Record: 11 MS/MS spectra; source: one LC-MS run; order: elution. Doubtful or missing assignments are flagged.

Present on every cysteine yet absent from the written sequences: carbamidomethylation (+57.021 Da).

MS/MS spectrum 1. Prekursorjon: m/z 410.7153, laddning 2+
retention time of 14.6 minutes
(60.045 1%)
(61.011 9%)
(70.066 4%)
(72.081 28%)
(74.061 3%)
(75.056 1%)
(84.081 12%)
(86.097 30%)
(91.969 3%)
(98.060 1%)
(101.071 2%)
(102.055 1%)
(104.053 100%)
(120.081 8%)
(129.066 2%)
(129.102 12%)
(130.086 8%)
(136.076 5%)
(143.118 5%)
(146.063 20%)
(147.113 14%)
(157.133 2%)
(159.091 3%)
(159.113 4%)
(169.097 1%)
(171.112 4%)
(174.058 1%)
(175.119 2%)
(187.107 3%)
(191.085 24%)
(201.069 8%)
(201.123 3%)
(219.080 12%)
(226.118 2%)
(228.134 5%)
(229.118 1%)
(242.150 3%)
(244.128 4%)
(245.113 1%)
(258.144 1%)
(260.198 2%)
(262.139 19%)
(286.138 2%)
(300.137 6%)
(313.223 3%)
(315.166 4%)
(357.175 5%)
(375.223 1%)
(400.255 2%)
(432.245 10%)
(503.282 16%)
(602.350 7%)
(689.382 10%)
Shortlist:
1) MSVAGLDK [0.99]
PTMs: none | Matched intensity: 83%
Assigned peaks: 60.045 = imm S, 72.081 = imm V, 84.081 = imm K-17, 86.097 = imm L/I, 101.071 = AG-28 internal, 104.053 = imm M, 129.066 = AG internal, 129.102 = y1-18, 130.086 = y1-17, 143.118 = VA-28 internal, 147.113 = y1, 159.113 = SV-28 internal, 169.097 = SV-18 internal, 171.112 = VA internal, 187.107 = SV internal, 191.085 = a2, 201.069 = b2-18, 201.123 = LD-28 internal, 219.080 = b2, 228.134 = VAG internal, 229.118 = LD internal, 242.150 = AGL internal, 244.128 = y2-18, 245.113 = y2-17, 258.144 = SVA internal, 262.139 = y2, 286.138 = GLD internal, 300.137 = b3-18, 315.166 = SVAG internal, 357.175 = AGLD internal, 375.223 = y3, 432.245 = y4, 503.282 = y5, 602.350 = y6, 689.382 = y7

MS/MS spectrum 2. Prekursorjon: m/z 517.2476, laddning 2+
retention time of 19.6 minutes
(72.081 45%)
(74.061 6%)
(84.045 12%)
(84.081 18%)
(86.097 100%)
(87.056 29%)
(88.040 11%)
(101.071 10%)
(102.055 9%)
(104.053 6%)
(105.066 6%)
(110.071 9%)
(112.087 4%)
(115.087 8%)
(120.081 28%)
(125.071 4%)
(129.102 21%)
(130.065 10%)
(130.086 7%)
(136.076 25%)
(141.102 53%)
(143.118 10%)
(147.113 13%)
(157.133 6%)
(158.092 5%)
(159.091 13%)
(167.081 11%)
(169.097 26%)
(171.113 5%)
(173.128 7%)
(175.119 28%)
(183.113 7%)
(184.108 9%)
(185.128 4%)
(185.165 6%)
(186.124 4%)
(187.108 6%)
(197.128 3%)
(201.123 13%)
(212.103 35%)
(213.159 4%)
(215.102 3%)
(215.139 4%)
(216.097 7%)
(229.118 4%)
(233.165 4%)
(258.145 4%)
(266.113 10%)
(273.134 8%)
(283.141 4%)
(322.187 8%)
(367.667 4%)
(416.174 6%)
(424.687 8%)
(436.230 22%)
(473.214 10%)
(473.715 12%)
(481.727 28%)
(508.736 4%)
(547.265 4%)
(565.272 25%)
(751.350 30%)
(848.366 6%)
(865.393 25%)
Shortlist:
1) APNWENFR [0.99]
PTMs: none | Matched intensity: 46%
Assigned peaks: 84.045 = imm E-18, 87.056 = imm N, 102.055 = imm E, 112.087 = imm R-17, 120.081 = imm F, 141.102 = a2, 158.092 = y1-17, 159.091 = imm W, 169.097 = b2, 175.119 = y1, 266.113 = b3-17, 283.141 = b3, 322.187 = y2, 367.667 = y5-17^2, 424.687 = y6-17^2, 436.230 = y3, 473.214 = y7-17^2, 473.715 = y7-17^2 M+1, 481.727 = y7^2, 508.736 = precursor-17^2, 547.265 = y4-18, 565.272 = y4, 751.350 = y5, 848.366 = y6-17, 865.393 = y6

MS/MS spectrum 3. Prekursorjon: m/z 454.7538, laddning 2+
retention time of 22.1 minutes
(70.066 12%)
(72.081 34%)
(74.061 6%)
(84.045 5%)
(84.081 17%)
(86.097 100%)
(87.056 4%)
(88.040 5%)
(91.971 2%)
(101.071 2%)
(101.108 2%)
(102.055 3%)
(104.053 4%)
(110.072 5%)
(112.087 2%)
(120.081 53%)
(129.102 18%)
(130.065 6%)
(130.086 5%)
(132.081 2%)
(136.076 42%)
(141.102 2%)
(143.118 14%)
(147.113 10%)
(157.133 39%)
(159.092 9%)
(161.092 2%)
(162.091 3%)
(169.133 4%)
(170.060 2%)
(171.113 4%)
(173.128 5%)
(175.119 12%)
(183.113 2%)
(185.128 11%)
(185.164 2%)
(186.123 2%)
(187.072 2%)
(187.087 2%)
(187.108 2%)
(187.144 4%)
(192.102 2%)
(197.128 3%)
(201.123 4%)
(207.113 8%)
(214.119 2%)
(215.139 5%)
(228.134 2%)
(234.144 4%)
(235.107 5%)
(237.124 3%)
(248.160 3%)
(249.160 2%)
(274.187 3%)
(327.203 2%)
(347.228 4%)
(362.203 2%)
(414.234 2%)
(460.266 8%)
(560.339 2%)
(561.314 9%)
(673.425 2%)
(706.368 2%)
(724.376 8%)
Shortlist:
1) ALYTWVR [0.60]
2) something unlisted [0.40]
Assigned peaks: 72.081 = imm V, 74.061 = imm T, 86.097 = imm L/I, 112.087 = imm R-17, 136.076 = imm Y, 157.133 = a2, 159.092 = imm W, 175.119 = y1, 185.128 = b2, 274.187 = y2, 460.266 = y3, 561.314 = y4, 706.368 = y5-18, 724.376 = y5

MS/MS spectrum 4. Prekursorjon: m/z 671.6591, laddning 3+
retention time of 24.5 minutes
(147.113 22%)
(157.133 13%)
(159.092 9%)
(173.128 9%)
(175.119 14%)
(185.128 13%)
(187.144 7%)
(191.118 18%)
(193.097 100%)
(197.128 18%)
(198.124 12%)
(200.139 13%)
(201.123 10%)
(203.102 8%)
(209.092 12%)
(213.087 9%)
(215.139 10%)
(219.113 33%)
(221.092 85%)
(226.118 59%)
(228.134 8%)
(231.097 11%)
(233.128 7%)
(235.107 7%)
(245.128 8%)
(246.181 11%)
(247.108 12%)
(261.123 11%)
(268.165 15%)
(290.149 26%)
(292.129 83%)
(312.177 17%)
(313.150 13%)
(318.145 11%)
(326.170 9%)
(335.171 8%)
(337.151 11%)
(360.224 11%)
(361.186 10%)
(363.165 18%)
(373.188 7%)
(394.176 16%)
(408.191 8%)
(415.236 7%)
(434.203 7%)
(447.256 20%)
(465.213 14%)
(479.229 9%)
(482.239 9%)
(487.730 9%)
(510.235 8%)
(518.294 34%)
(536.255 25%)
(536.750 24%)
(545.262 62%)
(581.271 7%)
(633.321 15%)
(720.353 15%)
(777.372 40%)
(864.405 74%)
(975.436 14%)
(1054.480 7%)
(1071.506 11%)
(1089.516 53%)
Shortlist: unknown

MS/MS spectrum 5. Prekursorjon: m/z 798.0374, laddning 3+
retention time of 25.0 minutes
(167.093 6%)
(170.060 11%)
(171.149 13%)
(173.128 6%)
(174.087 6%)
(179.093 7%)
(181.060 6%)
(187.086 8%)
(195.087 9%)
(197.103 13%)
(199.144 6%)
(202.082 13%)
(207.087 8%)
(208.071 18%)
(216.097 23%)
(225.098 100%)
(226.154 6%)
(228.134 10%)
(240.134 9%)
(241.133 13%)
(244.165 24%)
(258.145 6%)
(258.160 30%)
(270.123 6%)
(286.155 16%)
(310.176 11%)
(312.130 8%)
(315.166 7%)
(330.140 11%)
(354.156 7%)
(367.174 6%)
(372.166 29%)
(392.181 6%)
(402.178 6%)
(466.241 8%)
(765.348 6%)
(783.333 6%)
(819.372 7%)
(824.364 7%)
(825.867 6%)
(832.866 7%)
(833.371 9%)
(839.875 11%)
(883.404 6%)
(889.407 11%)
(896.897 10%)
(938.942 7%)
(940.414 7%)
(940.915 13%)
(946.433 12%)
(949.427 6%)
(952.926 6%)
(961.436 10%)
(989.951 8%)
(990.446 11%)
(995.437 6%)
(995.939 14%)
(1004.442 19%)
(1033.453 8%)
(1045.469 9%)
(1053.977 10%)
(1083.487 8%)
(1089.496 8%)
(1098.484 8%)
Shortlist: no peptide assigned

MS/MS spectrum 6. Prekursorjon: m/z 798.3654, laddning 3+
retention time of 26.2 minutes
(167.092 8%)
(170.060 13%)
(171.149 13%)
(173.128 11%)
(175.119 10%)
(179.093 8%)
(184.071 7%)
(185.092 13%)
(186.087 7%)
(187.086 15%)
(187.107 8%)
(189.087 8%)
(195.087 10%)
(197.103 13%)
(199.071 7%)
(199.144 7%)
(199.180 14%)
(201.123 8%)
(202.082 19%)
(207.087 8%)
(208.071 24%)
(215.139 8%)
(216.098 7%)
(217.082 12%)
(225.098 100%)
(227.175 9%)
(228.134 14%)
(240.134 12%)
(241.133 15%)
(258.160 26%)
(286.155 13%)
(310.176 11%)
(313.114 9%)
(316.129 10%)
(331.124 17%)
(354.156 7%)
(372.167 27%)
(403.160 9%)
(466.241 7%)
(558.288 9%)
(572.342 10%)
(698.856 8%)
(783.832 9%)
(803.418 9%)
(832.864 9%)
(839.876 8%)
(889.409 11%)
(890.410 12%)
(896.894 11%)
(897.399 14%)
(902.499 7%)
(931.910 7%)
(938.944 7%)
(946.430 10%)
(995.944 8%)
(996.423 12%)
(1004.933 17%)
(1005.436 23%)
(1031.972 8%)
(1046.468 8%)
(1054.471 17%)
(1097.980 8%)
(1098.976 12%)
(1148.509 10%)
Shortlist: no confident match

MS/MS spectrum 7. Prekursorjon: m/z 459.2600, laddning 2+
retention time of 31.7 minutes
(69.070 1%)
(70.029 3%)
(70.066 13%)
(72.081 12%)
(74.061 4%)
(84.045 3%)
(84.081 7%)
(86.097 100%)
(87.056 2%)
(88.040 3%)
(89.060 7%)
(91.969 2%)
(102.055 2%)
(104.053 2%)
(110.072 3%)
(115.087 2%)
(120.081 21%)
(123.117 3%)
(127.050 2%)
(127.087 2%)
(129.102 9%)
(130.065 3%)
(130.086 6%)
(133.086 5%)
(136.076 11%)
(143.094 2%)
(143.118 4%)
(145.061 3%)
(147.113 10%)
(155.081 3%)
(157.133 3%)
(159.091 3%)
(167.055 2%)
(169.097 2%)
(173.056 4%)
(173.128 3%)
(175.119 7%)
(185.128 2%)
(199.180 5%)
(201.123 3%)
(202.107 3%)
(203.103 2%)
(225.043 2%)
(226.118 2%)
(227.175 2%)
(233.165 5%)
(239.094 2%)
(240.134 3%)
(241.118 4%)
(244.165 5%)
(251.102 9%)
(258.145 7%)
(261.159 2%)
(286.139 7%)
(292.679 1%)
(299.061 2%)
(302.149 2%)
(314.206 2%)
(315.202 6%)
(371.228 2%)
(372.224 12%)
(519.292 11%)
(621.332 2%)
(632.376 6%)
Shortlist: unidentified

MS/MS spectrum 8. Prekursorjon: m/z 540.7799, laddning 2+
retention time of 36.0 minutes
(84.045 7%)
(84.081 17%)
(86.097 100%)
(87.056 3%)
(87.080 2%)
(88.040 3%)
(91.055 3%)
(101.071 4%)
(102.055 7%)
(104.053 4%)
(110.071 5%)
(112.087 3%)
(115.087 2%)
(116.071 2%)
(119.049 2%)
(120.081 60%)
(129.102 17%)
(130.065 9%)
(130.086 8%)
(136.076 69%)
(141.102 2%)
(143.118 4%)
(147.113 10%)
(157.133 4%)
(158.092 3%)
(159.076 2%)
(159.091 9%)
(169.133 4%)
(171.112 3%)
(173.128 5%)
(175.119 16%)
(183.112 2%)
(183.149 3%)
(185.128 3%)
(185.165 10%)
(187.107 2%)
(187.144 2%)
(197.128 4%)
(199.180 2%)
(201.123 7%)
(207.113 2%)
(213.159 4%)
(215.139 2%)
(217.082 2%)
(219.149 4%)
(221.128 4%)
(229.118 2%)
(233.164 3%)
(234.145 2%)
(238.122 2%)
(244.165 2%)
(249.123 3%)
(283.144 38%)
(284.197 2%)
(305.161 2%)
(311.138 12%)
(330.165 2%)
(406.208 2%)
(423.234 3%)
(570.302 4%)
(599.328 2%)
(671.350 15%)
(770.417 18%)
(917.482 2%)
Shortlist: no reliable match

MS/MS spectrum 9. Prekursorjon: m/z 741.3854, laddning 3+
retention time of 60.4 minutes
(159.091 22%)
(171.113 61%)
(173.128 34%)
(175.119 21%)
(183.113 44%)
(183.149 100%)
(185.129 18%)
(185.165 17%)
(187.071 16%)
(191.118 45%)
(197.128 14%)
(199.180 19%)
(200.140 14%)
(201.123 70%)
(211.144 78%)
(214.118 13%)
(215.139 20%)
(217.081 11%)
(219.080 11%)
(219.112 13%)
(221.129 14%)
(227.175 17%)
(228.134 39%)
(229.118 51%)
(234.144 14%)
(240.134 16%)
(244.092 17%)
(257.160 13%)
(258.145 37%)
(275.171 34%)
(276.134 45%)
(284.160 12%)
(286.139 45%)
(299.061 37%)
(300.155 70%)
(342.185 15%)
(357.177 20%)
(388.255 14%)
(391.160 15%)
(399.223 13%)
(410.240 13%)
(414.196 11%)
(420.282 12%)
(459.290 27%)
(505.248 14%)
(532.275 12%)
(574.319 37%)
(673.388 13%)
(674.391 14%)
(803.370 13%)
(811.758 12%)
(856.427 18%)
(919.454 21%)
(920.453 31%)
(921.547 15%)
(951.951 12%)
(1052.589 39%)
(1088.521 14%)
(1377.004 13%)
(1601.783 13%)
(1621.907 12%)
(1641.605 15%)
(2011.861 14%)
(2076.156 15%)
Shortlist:
1) LGEVAGVTVTTFQDMVDALQK [0.90]
PTMs: none | Matched intensity: 29%
Assigned peaks: 171.113 = b2, 228.134 = VAG internal, 257.160 = y2-18, 258.145 = y2-17, 275.171 = y2, 286.139 = GEV internal, 300.155 = b3, 357.177 = GEVA internal, 388.255 = y3, 391.160 = FQD internal, 399.223 = b4, 459.290 = y4, 574.319 = y5, 673.388 = y6, 919.454 = y8

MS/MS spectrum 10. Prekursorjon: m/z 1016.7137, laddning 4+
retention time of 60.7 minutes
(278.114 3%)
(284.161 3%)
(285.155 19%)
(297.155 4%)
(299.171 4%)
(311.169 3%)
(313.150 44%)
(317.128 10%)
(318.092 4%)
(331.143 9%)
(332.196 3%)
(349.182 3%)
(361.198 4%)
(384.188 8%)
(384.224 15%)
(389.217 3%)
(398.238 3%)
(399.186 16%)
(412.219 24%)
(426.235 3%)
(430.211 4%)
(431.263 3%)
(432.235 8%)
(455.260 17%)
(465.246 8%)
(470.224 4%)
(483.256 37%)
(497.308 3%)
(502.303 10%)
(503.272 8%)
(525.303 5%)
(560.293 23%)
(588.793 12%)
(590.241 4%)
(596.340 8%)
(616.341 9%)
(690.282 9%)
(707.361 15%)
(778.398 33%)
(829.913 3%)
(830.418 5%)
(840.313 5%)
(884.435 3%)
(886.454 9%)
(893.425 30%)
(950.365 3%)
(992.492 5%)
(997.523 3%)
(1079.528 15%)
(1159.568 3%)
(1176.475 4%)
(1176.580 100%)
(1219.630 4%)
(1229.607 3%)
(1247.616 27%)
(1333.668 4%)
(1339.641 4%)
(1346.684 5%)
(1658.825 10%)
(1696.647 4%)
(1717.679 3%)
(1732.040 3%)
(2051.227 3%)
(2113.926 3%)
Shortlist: none found

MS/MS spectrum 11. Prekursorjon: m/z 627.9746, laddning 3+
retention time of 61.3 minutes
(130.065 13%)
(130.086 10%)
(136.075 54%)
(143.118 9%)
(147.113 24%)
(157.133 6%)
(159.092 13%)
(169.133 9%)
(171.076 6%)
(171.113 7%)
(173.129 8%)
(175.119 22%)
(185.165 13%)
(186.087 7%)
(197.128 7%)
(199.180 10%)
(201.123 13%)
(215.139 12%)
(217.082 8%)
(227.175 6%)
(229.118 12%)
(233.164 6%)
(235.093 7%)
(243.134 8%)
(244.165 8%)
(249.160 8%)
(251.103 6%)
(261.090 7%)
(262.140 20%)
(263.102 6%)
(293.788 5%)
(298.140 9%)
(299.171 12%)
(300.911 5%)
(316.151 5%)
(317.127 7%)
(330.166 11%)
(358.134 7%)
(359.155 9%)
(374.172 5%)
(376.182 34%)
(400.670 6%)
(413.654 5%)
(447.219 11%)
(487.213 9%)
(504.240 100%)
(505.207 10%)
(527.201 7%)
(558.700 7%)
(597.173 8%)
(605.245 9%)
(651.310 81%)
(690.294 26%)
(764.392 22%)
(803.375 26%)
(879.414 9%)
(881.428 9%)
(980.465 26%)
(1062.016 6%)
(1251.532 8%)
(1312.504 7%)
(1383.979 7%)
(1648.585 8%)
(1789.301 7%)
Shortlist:
1) IGQMMELVTDLFGANDK [0.99]
PTMs: none | Matched intensity: 64%
Assigned peaks: 130.086 = y1-17, 143.118 = a2, 147.113 = y1, 171.113 = b2, 173.129 = VT-28 internal, 186.087 = GQ internal, 201.123 = VT internal, 215.139 = EL-28 internal, 217.082 = TD internal, 229.118 = DL internal, 243.134 = EL internal, 261.090 = ME internal, 262.140 = y2, 298.140 = VTD-18 internal, 299.171 = b3, 316.151 = VTD internal, 317.127 = GQM internal, 330.166 = TDL internal, 358.134 = GAND internal, 359.155 = y3-17, 374.172 = MEL internal, 376.182 = y3, 447.219 = y4, 487.213 = y5-17, 504.240 = y5, 651.310 = y6, 690.294 = b6, 764.392 = y7, 803.375 = b7, 879.414 = y8, 980.465 = y9

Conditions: Protease used: trypsin. Instrument and fragmentation method: Q Exactive, HCD.